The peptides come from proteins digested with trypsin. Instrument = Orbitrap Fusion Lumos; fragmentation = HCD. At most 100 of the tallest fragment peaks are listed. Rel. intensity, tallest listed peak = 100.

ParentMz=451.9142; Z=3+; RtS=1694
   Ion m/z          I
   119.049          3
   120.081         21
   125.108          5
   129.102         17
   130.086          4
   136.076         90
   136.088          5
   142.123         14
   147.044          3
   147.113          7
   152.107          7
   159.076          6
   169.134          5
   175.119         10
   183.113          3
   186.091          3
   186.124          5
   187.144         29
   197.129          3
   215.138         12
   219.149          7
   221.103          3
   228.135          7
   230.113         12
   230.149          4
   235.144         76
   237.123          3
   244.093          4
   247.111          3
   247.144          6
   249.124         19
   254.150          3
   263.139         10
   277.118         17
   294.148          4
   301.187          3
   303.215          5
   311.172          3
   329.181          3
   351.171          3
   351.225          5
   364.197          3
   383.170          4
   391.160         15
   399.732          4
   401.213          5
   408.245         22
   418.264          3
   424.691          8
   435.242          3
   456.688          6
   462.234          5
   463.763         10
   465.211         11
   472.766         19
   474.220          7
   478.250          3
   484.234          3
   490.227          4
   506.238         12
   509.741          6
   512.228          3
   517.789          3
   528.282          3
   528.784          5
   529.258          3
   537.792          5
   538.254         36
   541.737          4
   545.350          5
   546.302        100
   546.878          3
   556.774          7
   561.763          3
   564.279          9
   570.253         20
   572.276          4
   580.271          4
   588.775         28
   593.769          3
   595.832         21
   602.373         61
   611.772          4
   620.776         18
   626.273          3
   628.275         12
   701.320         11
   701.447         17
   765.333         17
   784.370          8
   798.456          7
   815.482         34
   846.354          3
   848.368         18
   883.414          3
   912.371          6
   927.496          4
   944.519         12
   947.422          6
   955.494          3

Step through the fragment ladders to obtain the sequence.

The precursor appears at m/z 451.9142 with charge 3+; its neutral mass is 1352.721 Da.

y ions, from the C-terminus, starting at water plus a proton (19.018):
y1 175.119: +156.101 = R
y2 303.215: +128.096 = K
y? 545.350: +242.135 = a gap that could be E + L/I, or K + N
y? 602.373: +57.023 = G
y? 701.447: +99.074 = V
y? 815.482: +114.035 = N
y? 944.519: +129.037 = E
Whole peptide (MH+) minus the last y ion: 409.21 = an unresolved gap

These steps get as far as <gap 409.21>ENVG<gap 242.135>KR, leaving the gaps open.

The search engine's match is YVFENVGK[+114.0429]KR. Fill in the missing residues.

YVF weighs 409.200, for the gap of 409.21.
K[+114.0429] weighs 242.138, for the gap of 242.135.
Total: 1352.720 Da calculated, 1352.721 Da from the precursor.

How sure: 0.95
Could also be: YVFENVGKK[+114.0429]R [0.05]
Matched peaks (top candidate):
ion	m/z
imm. F	120.081
imm. Y	136.076
y1	175.119
internal VF-CO	219.149
a2	235.144
internal EN	244.093
internal VF	247.144
internal FE-CO	249.124
b2	263.139
internal FE	277.118
y2	303.215
y5++	351.225
internal FEN	391.160
y6-NH3++	399.732
y6++	408.245
y7-H2O++	463.763
y7++	472.766
internal VFEN	490.227
y8-NH3++	537.792
y3	545.350
y8++	546.302
y9++	595.832
y4	602.373
y5	701.447
y6-NH3	798.456
y6	815.482
y7-NH3	927.496
y7	944.519
Probably co-isolated: LTGAVM[+15.9949]HYGNM[+15.9949]K, charge 3, m/z 451.88; its peaks: y1 147.113, b2 215.138, y2 294.148, y4 465.211, y5 628.275, y6 765.333, y7 912.371